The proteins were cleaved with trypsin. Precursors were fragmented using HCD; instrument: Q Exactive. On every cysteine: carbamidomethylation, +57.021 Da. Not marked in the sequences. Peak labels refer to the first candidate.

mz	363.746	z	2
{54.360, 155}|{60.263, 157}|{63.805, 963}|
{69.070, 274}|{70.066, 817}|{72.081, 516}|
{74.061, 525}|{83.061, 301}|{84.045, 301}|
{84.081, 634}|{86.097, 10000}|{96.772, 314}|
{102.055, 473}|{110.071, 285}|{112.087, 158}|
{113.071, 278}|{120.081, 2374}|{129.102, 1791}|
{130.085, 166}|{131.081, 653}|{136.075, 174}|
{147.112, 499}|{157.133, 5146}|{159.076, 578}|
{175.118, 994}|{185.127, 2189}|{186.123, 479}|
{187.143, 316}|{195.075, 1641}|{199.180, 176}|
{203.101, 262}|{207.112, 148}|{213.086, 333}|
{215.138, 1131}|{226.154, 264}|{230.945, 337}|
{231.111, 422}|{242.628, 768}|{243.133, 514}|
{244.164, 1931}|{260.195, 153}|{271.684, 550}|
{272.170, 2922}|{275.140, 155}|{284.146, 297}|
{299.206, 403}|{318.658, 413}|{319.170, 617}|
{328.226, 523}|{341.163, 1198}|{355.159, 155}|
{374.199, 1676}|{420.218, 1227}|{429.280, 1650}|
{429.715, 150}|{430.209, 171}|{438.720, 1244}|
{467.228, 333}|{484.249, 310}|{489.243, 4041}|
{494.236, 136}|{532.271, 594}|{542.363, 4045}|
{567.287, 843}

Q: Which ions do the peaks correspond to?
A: 147.112 is y1 +K, 244.164 is y2 +P, 429.280 is y4 +GK, 542.363 is y5 +L, 271.684 is y5++, 328.226 is y6++ +L, 185.127 is b2 +AL, 129.102 is y1-H2O, 130.085 is y1-NH3, 226.154 is y2-H2O, 157.133 is a2, 186.123 is internal GK, 299.206 is internal LGK, 70.066 is imm. P, 84.081 is imm. K-NH3, 86.097 is imm. L/I

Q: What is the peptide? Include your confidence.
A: ALLGKPK (99%)

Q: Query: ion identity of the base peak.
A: The peak at m/z 86.097 is the ion imm. L/I, which here means the immonium ion of leucine or isoleucine.

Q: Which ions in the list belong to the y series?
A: y1, y2, y4, y5 and y6.

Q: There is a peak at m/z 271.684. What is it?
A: The peak at m/z 271.684 is assigned to y5++, which represents the last 5 residues (LGKPK), charge 2+.

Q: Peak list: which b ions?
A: b2.